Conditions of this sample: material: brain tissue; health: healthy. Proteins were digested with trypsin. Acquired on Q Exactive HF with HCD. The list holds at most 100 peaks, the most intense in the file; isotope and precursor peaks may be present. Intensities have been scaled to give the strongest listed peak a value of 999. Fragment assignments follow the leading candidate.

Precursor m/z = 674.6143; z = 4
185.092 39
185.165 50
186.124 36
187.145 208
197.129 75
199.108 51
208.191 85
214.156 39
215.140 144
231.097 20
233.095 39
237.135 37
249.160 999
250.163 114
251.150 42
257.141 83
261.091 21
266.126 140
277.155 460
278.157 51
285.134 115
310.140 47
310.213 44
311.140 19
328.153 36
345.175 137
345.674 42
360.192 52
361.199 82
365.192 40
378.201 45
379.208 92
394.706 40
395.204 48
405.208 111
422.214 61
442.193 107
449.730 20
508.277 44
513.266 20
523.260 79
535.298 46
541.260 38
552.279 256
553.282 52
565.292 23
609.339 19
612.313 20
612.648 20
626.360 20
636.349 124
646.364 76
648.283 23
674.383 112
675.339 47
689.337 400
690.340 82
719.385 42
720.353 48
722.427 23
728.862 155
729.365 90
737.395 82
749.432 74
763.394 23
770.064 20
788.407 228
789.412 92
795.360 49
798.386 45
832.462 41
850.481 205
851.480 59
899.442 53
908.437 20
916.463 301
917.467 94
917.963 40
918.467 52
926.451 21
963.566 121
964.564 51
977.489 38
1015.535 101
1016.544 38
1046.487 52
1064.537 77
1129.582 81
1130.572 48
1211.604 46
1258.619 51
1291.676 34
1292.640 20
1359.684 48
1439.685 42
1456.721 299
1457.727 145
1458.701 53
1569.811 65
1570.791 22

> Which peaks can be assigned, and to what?
405.208 y3, 552.279 y4, 689.337 y5, 345.175 y5++, 788.407 y6, 394.706 y6++, 916.463 y7, 1015.535 y8, 508.277 y8++, 1129.582 y9, 565.292 y9++, 1258.619 y10, 1456.721 y12, 728.862 y12++, 1569.811 y13, 612.313 y15+++, 1291.676 y22++, 277.155 b2, 899.442 y7-NH3, 449.730 y7-H2O++, 1439.685 y12-NH3, 720.353 y12-NH3++, 249.160 a2, 187.145 internal-IT-CO, 197.129 internal-IT-H2O, 199.108 internal-PT, 215.140 internal-IT, 231.097 internal-TE, 237.135 internal-VH, 257.141 internal-HF-CO, 266.126 internal-HQ, 285.134 internal-HF, 310.140 internal-PTE-H2O, 328.153 internal-PTE, 360.192 internal-YIT-H2O, 365.192 internal-VHQ, 378.201 internal-YIT, 379.208 internal-HQI, 395.204 internal-TGVH, 422.214 internal-GVHQ, 442.193 internal-PTEN, 541.260 internal-PTENV, 250.163 a2 13C, 278.157 b2 13C, 311.140 internal-PTE-H2O 13C, 345.674 y5++ 13C, 553.282 y4 13C, 612.648 y15+++ 13C, 690.340 y5 13C, 729.365 y12++ 13C, 789.412 y6 13C, 917.467 y7 13C, 918.467 y7 13C2, 1016.544 y8 13C, 1457.727 y12 13C

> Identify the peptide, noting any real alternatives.
IYITLTGVHQIPTENVQVHFTER (firm, 98%)